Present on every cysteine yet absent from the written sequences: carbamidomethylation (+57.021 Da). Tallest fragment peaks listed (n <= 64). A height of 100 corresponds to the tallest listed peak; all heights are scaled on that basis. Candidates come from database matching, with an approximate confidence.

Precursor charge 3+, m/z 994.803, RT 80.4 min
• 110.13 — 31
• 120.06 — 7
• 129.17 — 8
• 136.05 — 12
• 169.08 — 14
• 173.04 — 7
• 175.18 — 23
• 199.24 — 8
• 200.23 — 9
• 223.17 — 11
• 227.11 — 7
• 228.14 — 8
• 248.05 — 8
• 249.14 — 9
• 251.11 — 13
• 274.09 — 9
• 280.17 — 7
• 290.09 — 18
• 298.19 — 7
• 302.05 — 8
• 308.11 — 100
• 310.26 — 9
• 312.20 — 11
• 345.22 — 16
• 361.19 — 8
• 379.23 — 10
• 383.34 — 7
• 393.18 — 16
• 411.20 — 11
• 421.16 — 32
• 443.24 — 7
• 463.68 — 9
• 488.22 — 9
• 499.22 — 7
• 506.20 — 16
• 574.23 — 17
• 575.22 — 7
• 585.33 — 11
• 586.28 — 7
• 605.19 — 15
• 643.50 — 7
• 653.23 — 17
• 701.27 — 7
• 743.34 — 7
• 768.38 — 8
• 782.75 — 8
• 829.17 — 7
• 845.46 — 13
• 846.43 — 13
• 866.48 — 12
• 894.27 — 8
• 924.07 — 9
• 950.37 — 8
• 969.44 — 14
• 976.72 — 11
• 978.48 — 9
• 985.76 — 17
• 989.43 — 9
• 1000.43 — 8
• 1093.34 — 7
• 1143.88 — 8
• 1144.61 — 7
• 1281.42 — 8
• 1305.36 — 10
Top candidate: GLHIPAVTHVFNYDLPDDCEDYVHR
Match probability: 99%
Chemical formula: C133H192N36O41S
Calculated monoisotopic mass: 2981.3766 Da
Intensity explained: 47%
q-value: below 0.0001
Stretches of unproven order: G1-H3, P5-H9, V10-D14, P16-D17, C19-D21
Peak assignments:
* 308.11 = b3+
* 421.16 = b4+
* 110.13 = immonium H
* 175.18 = y1+
* 290.09 = b3-H2O+
* 653.23 = y10++ or y15+++
* 574.23 = y4+
* 393.18 = y3-H2O+ or a4+
* 136.05 = immonium Y
* 411.20 = y3+
* 312.20 = y2+
* 1305.36 = y10+
* 978.48 = y7+
* 463.68 = b9++
* 782.75 = b14++
* 1281.42 = y21++
* 575.22 = y4+ isotope
* 280.17 = a3+
* 1093.34 = y8+
* 1144.61 = a11+
* 120.06 = immonium F

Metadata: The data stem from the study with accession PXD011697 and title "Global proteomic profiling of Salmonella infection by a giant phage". Taxon: Salmonella phage SPN3US. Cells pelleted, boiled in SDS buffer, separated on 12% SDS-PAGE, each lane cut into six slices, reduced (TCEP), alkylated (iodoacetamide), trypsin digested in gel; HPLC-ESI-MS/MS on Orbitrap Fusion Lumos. Recorded for this sample: material: cells; medium: M9CA medium with glucose. Proteins were proteolysed with trypsin. Instrument for these spectra: Orbitrap Fusion Lumos. Fragment masses are of low resolution, good to about 0.5 m/z.